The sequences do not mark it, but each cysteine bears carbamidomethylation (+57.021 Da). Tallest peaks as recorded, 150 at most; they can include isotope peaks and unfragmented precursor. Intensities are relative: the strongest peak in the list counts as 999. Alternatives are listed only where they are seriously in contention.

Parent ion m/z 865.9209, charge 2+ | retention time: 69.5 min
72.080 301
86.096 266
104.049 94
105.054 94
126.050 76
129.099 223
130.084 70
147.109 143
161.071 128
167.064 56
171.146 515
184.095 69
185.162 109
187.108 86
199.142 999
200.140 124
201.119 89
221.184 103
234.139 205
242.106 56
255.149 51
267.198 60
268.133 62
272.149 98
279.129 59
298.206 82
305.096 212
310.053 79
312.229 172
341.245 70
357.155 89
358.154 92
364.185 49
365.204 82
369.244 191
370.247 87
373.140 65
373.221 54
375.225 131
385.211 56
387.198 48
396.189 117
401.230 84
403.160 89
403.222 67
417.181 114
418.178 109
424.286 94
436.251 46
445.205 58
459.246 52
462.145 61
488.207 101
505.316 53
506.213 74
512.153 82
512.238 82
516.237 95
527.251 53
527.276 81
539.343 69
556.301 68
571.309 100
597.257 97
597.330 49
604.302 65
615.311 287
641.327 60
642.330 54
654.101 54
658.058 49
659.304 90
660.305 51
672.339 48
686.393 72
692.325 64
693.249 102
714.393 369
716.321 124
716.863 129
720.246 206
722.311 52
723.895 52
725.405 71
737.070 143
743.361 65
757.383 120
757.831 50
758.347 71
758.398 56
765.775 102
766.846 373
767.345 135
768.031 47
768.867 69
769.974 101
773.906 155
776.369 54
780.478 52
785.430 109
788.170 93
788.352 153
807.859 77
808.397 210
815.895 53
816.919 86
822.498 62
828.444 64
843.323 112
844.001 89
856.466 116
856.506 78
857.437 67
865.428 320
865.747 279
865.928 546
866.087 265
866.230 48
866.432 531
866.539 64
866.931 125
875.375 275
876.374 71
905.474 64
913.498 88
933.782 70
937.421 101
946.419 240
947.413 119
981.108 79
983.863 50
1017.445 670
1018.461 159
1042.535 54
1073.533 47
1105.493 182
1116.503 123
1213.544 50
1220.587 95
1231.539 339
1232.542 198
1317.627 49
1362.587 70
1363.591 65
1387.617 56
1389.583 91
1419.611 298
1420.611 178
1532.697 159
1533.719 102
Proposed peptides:
1. VVIGMDVAASEFYDSK [very high]
Modifications: none | Formula: C77H119N17O26S | Calculated monoisotopic mass: 1729.8233 Da | Error: +2.3 ppm | Explained intensity: 37% | Bonds covered: 11 of 15 | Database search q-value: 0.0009 | Protein: phosphopyruvate hydratase (L484_001983, W9R689) | Precursor neutral mass: 1729.827 Da | Order taken from the database: Y13-K16
Peak annotations: y(4) 512.24, y(5) 659.30, y(6) 788.35, y(7) 875.38, y(8) 946.42, y(9) 1017.45, y(10) 1116.50, y(11) 1231.54, y(12) 1362.59, y(13) 1419.61, y(14) 1532.70, y(14)++ 766.85, b(2) 199.14, b(3) 312.23, b(4) 369.24, b(6) 615.31, b(7) 714.39, b(8) 785.43, b(9) 856.47, y(1)-NH3 130.08, y(11)-H2O 1213.54, y(14)-H2O++ 757.83, y(14)-NH3++ 758.35, y(15)-NH3++ 807.86, a(7) 686.39, internal IGMD 417.18, V immonium 72.08, L/I immonium 86.10, b(4) iso1 370.25, y(5) iso1 660.31, y(14)++ iso1 767.35, y(7) iso1 876.37, y(11) iso1 1232.54, y(12) iso1 1363.59, y(13) iso1 1420.61

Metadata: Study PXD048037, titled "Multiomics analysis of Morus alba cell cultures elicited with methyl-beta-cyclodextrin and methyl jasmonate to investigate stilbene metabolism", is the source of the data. Sampled organism(s): Morus alba. Experimental condition: material: suspension culture cells; extract: total protein, phenol extraction, tryptic digest. The peptides come from proteins digested with trypsin. Data were collected with CID fragmentation on 6550 iFunnel Q-TOF LC/MS.